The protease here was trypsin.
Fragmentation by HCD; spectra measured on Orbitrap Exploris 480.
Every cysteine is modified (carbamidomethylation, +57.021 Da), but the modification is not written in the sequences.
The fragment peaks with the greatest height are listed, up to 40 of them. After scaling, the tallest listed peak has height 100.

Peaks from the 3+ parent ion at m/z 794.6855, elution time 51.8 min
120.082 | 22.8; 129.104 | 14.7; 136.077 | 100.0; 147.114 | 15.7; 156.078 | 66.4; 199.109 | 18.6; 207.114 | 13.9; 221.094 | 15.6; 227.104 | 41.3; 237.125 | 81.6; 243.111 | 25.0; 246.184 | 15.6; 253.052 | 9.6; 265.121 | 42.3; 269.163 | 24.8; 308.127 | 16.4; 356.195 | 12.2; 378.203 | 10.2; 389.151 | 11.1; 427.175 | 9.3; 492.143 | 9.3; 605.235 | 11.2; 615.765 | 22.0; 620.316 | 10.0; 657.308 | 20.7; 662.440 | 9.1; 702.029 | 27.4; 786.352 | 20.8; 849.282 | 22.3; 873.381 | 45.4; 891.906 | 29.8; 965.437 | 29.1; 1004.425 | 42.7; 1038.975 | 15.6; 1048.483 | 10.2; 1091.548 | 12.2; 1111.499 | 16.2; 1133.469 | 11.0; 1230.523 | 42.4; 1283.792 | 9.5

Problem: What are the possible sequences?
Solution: TYINQLSMNSPEMSECDILH (very strong)

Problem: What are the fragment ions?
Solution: 136.077 [Imm-Y], 156.078 [y1], 199.109 [int PE-28], 227.104 [int PE], 237.125 [a2], 243.111 [int NQ], 265.121 [b2], 269.163 [y2], 356.195 [int INQ], 378.203 [b3], 389.151 [int CDI], 492.143 [int SECD], 615.765 [y10^2], 657.308 [y5], 786.352 [y6], 873.381 [y7], 1004.425 [y8], 1048.483 [b9-17], 1133.469 [y9], 1230.523 [y10]

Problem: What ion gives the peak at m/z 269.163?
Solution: m/z 269.163 = y2; the last 2 residues (LH), charge 1+.

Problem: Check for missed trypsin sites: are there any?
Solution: Missed cleavages: none.

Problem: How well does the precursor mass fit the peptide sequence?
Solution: m/z (calc) = 794.6852; error = +0.4 ppm.

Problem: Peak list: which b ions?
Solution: b2 and b3.